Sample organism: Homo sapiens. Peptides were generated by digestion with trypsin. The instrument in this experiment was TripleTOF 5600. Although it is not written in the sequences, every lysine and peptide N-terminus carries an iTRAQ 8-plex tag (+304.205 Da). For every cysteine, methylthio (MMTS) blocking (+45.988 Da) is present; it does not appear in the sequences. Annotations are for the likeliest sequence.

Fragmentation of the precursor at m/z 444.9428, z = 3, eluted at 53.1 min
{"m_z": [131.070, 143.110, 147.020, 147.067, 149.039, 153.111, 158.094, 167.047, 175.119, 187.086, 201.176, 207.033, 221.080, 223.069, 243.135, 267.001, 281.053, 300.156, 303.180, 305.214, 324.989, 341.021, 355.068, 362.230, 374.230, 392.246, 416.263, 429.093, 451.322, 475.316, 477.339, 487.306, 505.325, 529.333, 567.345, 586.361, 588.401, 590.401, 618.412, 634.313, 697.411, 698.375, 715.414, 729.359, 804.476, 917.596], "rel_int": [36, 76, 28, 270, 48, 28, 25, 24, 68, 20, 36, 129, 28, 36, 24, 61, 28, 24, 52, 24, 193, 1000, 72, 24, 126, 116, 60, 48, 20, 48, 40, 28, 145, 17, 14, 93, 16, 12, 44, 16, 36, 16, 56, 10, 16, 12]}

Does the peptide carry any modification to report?
No modifications to list.

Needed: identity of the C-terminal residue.
R = arginine.

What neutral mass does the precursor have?
M = (m/z − 1.00728) × 3 = 1331.807 Da.

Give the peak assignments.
[(175.119, "y1 +R"), (303.180, "y2 +Q"), (416.263, "y3 +L"), (586.361, "y5 +GL"), (715.414, "y6 +E"), (392.246, "b1 +S"), (505.325, "b2 +L"), (618.412, "b3 +L"), (804.476, "b5 +EG"), (158.094, "y1-17"), (697.411, "y6-18"), (698.375, "y6-17"), (477.339, "a2"), (300.156, "internal LEG"), (305.214, "tag ion")]

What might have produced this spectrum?
SLLEGLLQR
Estimated confidence: 99%

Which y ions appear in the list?
y1, y2, y3, y5 and y6.